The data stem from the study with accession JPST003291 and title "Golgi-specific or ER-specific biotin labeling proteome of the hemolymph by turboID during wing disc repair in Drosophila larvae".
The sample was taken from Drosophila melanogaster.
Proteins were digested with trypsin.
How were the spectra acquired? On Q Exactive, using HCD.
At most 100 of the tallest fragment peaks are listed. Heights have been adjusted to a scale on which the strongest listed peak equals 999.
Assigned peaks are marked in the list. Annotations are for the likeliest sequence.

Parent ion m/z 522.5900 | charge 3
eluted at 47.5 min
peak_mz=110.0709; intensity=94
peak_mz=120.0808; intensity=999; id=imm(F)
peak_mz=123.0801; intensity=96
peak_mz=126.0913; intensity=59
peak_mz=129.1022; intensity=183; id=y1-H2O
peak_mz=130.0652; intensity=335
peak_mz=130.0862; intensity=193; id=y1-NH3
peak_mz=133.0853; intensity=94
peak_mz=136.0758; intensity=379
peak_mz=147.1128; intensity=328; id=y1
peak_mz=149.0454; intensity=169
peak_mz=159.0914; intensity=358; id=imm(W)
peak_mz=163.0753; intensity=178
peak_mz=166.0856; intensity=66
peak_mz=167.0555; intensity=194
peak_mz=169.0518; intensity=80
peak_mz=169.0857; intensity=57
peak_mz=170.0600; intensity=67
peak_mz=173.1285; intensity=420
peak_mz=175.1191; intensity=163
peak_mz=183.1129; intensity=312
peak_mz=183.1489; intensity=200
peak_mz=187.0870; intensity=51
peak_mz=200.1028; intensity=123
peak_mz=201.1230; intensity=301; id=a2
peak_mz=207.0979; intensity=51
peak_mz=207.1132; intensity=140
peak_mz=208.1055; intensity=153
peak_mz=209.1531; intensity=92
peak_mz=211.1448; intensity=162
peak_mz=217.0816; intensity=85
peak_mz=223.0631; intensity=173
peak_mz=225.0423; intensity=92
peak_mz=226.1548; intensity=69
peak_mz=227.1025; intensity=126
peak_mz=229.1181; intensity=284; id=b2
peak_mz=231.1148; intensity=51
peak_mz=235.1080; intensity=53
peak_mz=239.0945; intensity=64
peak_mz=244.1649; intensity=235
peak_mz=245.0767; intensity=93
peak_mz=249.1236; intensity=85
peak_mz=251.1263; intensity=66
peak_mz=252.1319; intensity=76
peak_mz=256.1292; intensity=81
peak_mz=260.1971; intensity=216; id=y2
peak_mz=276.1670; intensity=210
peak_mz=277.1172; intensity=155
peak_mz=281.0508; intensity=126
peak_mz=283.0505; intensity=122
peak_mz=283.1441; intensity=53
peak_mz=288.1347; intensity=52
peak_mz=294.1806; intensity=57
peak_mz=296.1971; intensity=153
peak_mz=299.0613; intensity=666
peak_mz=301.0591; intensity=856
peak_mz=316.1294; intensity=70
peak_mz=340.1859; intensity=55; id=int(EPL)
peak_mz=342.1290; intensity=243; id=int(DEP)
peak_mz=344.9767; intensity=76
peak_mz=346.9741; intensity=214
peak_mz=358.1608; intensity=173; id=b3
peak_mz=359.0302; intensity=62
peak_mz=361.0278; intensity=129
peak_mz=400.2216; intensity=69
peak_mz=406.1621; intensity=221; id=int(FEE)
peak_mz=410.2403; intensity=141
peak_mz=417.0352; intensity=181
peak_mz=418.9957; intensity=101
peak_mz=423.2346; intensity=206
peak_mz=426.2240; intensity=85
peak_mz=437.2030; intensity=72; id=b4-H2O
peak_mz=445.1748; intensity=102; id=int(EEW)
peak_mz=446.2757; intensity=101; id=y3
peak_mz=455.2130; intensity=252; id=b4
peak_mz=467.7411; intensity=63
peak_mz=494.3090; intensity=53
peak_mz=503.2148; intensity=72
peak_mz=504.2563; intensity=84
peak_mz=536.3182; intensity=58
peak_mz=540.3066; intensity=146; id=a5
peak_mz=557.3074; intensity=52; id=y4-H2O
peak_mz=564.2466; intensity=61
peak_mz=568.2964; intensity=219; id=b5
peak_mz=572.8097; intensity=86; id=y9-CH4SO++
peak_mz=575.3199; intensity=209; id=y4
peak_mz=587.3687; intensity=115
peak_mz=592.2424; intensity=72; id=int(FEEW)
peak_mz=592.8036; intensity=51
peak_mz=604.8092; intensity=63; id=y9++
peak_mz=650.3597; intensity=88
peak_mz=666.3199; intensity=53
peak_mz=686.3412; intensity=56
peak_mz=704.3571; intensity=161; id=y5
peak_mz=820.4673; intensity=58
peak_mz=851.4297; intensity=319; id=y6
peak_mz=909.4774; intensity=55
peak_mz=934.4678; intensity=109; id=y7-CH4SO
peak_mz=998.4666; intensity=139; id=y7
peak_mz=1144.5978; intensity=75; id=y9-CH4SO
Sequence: IDEPLM(ox)FEEWIK
Reliability: 99%
Also possible: none found
Mods: oxidation on M6
Elemental formula: C73H108N14O22S
Calculated monoisotopic mass: 1564.7483 Da
Error: -0.1 ppm
Backbone bonds with an ion: 10 of 11
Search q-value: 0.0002
Measured neutral mass: 1564.748 Da
Stretches of unproven order: I1-D2